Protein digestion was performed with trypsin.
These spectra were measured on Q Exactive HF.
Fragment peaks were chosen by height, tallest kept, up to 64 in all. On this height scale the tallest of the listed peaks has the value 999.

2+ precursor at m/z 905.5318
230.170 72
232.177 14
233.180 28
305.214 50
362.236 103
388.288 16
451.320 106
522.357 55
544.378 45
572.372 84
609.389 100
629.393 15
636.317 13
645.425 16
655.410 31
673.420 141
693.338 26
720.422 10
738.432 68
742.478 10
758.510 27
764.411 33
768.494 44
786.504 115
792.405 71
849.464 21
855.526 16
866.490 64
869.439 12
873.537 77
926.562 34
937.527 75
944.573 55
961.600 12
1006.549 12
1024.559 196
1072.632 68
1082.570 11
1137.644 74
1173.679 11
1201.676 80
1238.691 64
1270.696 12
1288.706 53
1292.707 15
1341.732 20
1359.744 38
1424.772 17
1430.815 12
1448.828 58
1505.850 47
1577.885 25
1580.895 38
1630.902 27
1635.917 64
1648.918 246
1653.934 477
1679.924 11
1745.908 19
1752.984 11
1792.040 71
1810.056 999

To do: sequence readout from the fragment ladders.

The precursor, m/z 905.5318 with charge state 2+, has neutral mass 1809.049 Da.

Stepping through the y ions from the C-terminus, beginning from water plus a proton (19.018):
y1 451.320: +432.302 = K(+304.21)
y2 522.357: +71.037 = A
y3 609.389: +87.032 = S
y4 738.432: +129.043 = E
y5 866.490: +128.058 = Q
y6 937.527: +71.037 = A
y7 1024.559: +87.032 = S
y8 1137.644: +113.085 = L/I
y9 1238.691: +101.047 = T
y11 1448.828: +210.137 = a gap (could be L/I + P, in either order)
Delta mass, final y ion to intact peptide (MH+): 361.23 = G with the terminal +304.21

From the N-terminus, the b series, with one proton (1.007) as its origin:
b1 362.236: +361.229 = G with the terminal +304.21
b3 572.372: +210.136 = a gap (could be L/I + P, in either order)
b4 673.420: +101.048 = T
b5 786.504: +113.084 = L/I
b6 873.537: +87.033 = S
b7 944.573: +71.036 = A
b8 1072.632: +128.059 = Q
b9 1201.676: +129.044 = E
b10 1288.706: +87.030 = S
b11 1359.744: +71.038 = A
From the last b ion to the whole peptide (MH+, less water): 432.30 = K(+304.21)

So far the sequence reads (tmtpro)-G<gap 210.136>TLSAQESAK(tmtpro), with masses in place of the unread parts. L is written for L/I.

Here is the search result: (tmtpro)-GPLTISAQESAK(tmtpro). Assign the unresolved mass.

PL accounts for the 210.136 gap (calc. 210.137).
Total: 1809.049 Da calculated, 1809.049 Da from the precursor.

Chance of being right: 0.99
Fragment matches:
intact tag 305.214
b1 362.236
y1 451.320
y2 522.357
a3 544.378
b3 572.372
y3 609.389
a4 645.425
b4-H2O 655.410
b4 673.420
y4-H2O 720.422
y4 738.432
a5 758.510
b5-H2O 768.494
b5 786.504
y5-NH3 849.464
b6-H2O 855.526
y5 866.490
b6 873.537
b7-H2O 926.562
y6 937.527
b7 944.573
y7-H2O 1006.549
y7 1024.559
b8 1072.632
y8 1137.644
a9 1173.679
b9 1201.676
y9 1238.691
b10-H2O 1270.696
b10 1288.706
b11-H2O 1341.732
b11 1359.744
y11-H2O 1430.815
y11 1448.828
prec 1810.056